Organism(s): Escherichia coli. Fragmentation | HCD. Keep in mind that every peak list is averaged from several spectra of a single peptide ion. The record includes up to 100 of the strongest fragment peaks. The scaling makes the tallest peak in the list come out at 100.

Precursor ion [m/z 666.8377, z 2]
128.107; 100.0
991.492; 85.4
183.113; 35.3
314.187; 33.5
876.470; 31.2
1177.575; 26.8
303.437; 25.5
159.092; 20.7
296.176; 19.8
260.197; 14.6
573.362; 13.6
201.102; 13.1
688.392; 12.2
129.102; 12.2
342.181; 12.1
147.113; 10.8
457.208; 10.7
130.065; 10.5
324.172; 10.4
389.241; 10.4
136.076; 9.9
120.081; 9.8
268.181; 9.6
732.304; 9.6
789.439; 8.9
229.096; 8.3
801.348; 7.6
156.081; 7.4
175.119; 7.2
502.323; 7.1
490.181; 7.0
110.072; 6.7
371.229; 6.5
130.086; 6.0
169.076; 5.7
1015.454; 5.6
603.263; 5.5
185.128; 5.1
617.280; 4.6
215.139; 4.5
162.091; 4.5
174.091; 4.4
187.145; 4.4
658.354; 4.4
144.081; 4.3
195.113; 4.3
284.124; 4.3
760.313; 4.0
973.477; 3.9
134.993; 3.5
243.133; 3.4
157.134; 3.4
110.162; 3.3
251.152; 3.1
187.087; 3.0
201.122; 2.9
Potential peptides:
1. (ac)-IWDSTDALELK, probability 0.99
Theoretical neutral mass: 1331.6609 Da
Intensity explained: 64%
Cleavages seen: 10 of 10
Species: Escherichia coli
Residues the ladder does not order: none
Labelled peaks: 128.107 = a1, 129.102 = y1-H2O, 130.086 = y1-NH3, 147.113 = y1, 157.134 = int AL-CO, 159.092 = imm. W, 185.128 = int AL, 215.139 = int LE-CO, 243.133 = int LE, 260.197 = y2, 314.187 = a2, 324.172 = b2-H2O, 342.181 = b2, 371.229 = y3-H2O, 389.241 = y3, 457.208 = b3, 502.323 = y4, 573.362 = y5, 688.392 = y6, 760.313 = b6, 789.439 = y7, 876.470 = y8, 973.477 = y9-H2O, 991.492 = y9, 1177.575 = y10